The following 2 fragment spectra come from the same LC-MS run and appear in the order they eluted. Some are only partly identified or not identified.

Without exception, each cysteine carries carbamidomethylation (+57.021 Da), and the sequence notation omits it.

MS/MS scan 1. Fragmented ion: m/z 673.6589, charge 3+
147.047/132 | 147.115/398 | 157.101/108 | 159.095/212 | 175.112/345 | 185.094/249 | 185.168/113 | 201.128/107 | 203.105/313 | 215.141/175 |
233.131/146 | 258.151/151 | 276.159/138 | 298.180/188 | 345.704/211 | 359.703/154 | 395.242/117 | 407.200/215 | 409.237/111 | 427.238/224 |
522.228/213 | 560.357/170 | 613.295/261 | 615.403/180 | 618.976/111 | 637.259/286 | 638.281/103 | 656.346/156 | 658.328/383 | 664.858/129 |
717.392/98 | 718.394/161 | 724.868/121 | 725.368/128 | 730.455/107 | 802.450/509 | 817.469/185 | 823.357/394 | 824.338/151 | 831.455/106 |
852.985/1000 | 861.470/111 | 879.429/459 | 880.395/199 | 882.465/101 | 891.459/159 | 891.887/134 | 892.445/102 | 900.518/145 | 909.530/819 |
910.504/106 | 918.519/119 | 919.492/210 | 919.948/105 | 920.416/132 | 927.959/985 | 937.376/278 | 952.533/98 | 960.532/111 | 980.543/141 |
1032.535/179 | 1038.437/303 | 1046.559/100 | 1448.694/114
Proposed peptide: not identified

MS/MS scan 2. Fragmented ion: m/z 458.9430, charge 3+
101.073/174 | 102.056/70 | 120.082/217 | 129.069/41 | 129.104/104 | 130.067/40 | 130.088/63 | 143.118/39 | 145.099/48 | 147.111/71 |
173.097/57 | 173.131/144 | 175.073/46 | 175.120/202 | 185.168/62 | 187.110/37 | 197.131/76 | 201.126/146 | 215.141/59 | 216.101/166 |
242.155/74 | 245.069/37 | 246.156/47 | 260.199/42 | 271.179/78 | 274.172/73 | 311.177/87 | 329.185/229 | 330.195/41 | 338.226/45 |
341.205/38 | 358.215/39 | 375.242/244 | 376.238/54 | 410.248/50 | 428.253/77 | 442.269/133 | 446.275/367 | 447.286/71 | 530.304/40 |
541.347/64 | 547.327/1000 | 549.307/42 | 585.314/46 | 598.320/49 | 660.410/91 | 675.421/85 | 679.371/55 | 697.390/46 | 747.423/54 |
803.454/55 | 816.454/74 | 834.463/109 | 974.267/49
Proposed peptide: unassigned

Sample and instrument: The sample under study is from Homo sapiens. Sample conditions: strain: HK-2; material: cells. The peptides result from digestion with trypsin. Data were collected with HCD fragmentation on Q Exactive.